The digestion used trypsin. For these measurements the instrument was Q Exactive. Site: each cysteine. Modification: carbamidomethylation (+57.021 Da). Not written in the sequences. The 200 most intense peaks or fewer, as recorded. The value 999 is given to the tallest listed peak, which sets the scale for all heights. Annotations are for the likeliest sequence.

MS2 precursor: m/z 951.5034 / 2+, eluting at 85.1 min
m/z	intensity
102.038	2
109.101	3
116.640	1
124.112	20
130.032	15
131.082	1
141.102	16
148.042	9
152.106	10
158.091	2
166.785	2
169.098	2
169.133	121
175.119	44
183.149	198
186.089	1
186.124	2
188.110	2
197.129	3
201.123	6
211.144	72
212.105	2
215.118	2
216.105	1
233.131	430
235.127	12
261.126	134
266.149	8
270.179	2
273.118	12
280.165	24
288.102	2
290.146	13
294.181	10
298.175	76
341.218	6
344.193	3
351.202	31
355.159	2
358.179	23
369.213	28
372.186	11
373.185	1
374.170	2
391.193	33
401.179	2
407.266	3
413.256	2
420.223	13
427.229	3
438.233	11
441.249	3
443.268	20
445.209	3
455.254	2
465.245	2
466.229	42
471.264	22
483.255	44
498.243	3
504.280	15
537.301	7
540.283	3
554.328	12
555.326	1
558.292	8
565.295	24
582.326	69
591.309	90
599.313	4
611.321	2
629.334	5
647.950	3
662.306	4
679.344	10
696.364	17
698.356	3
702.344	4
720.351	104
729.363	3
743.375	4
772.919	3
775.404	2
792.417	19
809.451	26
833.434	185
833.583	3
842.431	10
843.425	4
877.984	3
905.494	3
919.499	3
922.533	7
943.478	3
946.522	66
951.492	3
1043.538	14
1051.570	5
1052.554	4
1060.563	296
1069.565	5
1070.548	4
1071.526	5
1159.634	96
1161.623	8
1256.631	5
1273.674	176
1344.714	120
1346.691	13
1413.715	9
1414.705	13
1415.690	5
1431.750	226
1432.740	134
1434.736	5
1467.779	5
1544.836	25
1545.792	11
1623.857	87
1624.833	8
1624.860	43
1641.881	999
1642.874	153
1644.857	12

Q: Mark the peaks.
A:
| m/z | ion |
|---|---|
| 158.091 | y1-NH3 |
| 175.119 | y1 |
| 183.149 | internal IP-CO |
| 186.089 | internal AN |
| 197.129 | b2-CH4SO |
| 201.123 | internal IS |
| 211.144 | internal IP |
| 233.131 | a2 |
| 261.126 | b2 |
| 273.118 | y2-NH3 |
| 280.165 | internal PIS-H2O |
| 290.146 | y2 |
| 294.181 | b3-CH4SO |
| 298.175 | internal PIS |
| 341.218 | internal NII |
| 358.179 | b3 |
| 369.213 | internal PISA |
| 372.186 | internal SANV |
| 373.185 | y3-H2O |
| 374.170 | y3-NH3 |
| 391.193 | y3 |
| 407.266 | b4-CH4SO |
| 441.249 | internal NVNI |
| 443.268 | a4 |
| 465.245 | y8-NH3++ |
| 471.264 | b4 |
| 483.255 | internal PISAN |
| 504.280 | y4 |
| 540.283 | b5-H2O |
| 558.292 | b5 |
| 582.326 | internal PISANV |
| 591.309 | y5 |
| 611.321 | b6-H2O |
| 629.334 | b6 |
| 702.344 | y6-H2O |
| 720.351 | y6 |
| 743.375 | b7 |
| 772.919 | y14++ |
| 833.434 | y7 |
| 877.984 | y16++ |
| 919.499 | precursor-CH4SO++ |
| 946.522 | y8 |
| 1043.538 | y9-NH3 |
| 1051.570 | b10-H2O |
| 1052.554 | b10-NH3 |
| 1060.563 | y9 |
| 1069.565 | b10 |
| 1159.634 | y10 |
| 1273.674 | y11 |
| 1344.714 | y12 |
| 1413.715 | y13-H2O |
| 1414.705 | y13-NH3 |
| 1431.750 | y13 |
| 1544.836 | y14 |
| 1623.857 | y15-H2O |
| 1624.833 | y15-NH3 |
| 1624.860 | y15-H2O isotope |
| 1641.881 | y15 |
| 1642.874 | y15 isotope |

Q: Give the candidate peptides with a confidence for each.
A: M(ox)IPISANVNIIESLTDR (secure)

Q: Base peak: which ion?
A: m/z 1641.881 is identified as y15, representing the last 15 residues (PISANVNIIESLTDR), charge 1+.

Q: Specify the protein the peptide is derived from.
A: Male fertility factor kl3 (kl-3, A8Y5B7), residues 3517 to 3533.

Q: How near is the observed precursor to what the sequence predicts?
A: Error in ppm: -0.3 (calculated m/z 951.5037).